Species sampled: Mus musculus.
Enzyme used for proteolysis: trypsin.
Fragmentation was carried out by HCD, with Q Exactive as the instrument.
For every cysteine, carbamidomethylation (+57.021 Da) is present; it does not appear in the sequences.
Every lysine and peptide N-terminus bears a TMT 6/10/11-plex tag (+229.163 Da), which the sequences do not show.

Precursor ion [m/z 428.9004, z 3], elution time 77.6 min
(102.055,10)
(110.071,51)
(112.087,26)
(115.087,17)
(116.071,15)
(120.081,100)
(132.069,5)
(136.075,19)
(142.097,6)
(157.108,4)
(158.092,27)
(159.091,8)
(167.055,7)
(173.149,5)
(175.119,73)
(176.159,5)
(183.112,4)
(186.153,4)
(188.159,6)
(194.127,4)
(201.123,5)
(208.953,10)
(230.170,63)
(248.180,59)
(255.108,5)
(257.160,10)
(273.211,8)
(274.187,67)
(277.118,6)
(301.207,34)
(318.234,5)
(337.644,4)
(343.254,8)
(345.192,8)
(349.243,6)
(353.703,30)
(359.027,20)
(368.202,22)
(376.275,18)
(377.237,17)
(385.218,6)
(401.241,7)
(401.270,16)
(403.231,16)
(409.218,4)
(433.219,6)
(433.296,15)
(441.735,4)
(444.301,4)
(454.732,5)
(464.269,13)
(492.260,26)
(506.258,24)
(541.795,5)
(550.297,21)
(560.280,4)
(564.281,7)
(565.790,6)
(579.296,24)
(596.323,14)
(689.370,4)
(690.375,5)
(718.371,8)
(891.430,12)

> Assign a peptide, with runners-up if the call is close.
FSDRFEVR
How sure: 0.99
Lower-ranked matches: nothing close

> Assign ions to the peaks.
E immonium at 102.055, R-NH3 immonium at 112.087, F immonium at 120.081, y1-H2O at 157.108, y1-NH3 at 158.092, y1 at 175.119, intact tag at 230.170, y2-NH3 at 257.160, y2 at 274.187, int FE at 277.118, y5-NH3²⁺ at 345.192, a1 at 349.243, y5²⁺ at 353.703, b4²⁺ at 368.202, b1 at 377.237, y3-H2O at 385.218, y3 at 403.231, b5-NH3²⁺ at 433.219, b5²⁺ at 441.735, y7²⁺ at 454.732, b2 at 464.269, b6²⁺ at 506.258, y4 at 550.297, b3 at 579.296, y5-NH3 at 689.370, b4-NH3 at 718.371, y7-NH3 at 891.430

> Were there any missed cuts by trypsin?
n = 1; after R4.